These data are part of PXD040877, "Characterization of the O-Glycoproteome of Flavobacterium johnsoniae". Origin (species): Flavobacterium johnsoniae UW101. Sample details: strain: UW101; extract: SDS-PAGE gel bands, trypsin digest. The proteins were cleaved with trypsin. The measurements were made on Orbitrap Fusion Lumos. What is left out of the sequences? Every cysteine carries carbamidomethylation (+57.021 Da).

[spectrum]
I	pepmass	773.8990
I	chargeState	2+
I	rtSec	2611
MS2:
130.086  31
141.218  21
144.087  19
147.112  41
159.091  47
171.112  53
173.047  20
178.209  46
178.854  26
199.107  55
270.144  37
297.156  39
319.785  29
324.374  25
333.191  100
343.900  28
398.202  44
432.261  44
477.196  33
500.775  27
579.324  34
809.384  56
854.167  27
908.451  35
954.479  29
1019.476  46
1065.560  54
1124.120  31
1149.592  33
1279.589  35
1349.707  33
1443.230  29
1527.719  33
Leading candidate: TPAQLQVN(deam)DFVWK
Chance of being right: 95%
Modifications: deamidation on N8; Elemental formula: C72H107N17O21; Matched intensity: 59%; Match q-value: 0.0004; Protein: Peptidase S41, subfamily S41A unassigned peptidases (Fjoh_0093, A5FNT1); Residues: 29-41; Species: Flavobacterium johnsoniae; Precursor neutral mass: 1545.783 Da; Residues whose order the peaks leave open: T1-P2, L5-Q6, N8-D9
Peaks accounted for:
130.086 → y1-17
147.112 → y1
159.091 → immonium W
171.112 → a2
199.107 → b2
270.144 → b3
297.156 → internal-PAQ
333.191 → y2
398.202 → b4
432.261 → y3
477.196 → internal-VN(deam)DF
579.324 → y4
809.384 → y6
908.451 → y7
1019.476 → y8-17
1149.592 → y9